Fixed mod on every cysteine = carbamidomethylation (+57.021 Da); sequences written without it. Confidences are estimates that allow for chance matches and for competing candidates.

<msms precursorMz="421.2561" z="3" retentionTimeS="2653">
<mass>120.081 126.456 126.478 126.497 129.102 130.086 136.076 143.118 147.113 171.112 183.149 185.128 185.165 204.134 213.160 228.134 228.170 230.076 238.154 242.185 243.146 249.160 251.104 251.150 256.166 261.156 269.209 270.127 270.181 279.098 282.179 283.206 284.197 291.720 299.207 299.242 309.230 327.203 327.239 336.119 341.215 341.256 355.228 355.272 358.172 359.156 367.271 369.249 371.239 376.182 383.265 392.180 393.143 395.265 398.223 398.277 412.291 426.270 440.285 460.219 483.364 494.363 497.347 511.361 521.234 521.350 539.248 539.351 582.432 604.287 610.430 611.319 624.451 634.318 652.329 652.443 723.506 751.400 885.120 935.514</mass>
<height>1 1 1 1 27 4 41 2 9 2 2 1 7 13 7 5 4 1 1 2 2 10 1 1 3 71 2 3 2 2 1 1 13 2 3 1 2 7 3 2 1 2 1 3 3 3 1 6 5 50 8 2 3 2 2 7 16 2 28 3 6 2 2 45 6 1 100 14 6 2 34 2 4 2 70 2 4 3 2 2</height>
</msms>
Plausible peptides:
#1 VKVLAVLYDGGK (98%)
Molecular formula: C59H100N14O16 | Theoretical neutral mass: 1260.7442 Da | Intensity explained: 81% | Cleavages seen: 9 of 11 | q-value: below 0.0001 | Protein match: Formate dehydrogenase (SMACR_02657, A0A8S9A2M9) | Location: 75-86 | Protein's organism: Sordaria macrospora | Observed mass: 1260.746 Da | Residues the ladder does not order: V1-K2, L4-A5
Fragment matches: 539.248 (y5+), 261.156 (y3+), 652.329 (y6+), 376.182 (y4+), 511.361 (b5+), 136.076 (immonium Y), 610.430 (b6+), 129.102 (y1-H2O+), 412.291 (internal KVLA), 284.197 (internal VLA), 204.134 (y2+), 147.113 (y1+), 383.265 (internal VLAV), 213.160 (internal VL), 185.165 (internal VL-CO), 521.234 (y5-H2O+), 582.432 (a6+), 483.364 (a5+), 228.170 (b2+), 130.086 (y1-NH3+), 723.506 (b7+), 358.172 (y4-H2O+), 393.143 (internal YDGG), 359.156 (y4-NH3+), 327.239 (b3+), 270.127 (y5++), 751.400 (y7+), 143.118 (internal AV-CO), 341.256 (internal KVL), 935.514 (y9+), 279.098 (internal YD), 634.318 (y6-H2O+), 309.230 (b3-H2O+), 171.112 (internal AV), 243.146 (y3-H2O+), 336.119 (internal YDG), 392.180 (internal LYD), 251.104 (internal YD-CO), 185.128 (internal LA), 299.242 (a3+), 230.076 (internal DGG)

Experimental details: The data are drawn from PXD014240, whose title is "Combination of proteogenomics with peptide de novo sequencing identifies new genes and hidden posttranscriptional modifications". The sample analysed here came from Sordaria macrospora. The sample: strain: R19027 (wild type); genotype: wild type; genome: PRJNA391581; material: mycelium; time: 7 days; medium: BMM liquid medium; method: trypsin digestion, pH 8. The digest was prepared with trypsin.